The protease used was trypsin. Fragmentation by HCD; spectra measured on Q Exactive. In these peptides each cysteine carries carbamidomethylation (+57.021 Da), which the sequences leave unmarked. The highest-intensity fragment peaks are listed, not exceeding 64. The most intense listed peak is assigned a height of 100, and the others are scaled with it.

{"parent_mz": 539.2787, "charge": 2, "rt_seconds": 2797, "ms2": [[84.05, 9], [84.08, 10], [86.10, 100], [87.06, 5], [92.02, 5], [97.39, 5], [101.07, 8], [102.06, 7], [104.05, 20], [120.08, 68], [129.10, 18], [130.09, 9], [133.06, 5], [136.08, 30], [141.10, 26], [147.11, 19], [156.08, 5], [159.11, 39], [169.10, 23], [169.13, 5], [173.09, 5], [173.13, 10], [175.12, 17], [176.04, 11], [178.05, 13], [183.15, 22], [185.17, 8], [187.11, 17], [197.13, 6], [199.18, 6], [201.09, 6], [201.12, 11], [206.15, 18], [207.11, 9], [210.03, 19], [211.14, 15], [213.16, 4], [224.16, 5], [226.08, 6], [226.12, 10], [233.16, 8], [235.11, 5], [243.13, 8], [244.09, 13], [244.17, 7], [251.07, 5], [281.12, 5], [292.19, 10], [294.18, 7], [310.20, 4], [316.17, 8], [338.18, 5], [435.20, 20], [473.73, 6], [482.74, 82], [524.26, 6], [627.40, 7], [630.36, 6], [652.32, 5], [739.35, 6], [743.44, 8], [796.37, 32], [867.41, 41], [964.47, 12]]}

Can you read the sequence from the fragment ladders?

Neutral precursor mass: 1076.543 Da, from m/z 539.2787 at charge 2+.

With water plus a proton (19.018) as the starting point, the y ladder from the C-terminus reads:
y1 175.12: +156.10 = R
y2 338.18: +163.06 = Y
y3 524.26: +186.08 = W
y4 652.32: +128.06 = Q
y5 739.35: +87.03 = S
y6 796.37: +57.02 = G
y7 867.41: +71.04 = A
y8 964.47: +97.06 = P
The last y ion falls 113.08 short of MH+, which corresponds to L/I

Spectrum assigned to LPAGSQWYR (calc. 1076.540 Da). The ladders do not distinguish L from I.

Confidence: 99%
Peak annotations: 175.12 y1, 338.18 y2, 524.26 y3, 652.32 y4, 739.35 y5, 796.37 y6, 867.41 y7, 964.47 y8, 482.74 y8++, 211.14 b2, 473.73 y8-H2O++, 183.15 a2, 226.12 internal PAG, 84.05 Imm-Q-NH3, 86.10 Imm-L/I, 101.07 Imm-Q, 136.08 Imm-Y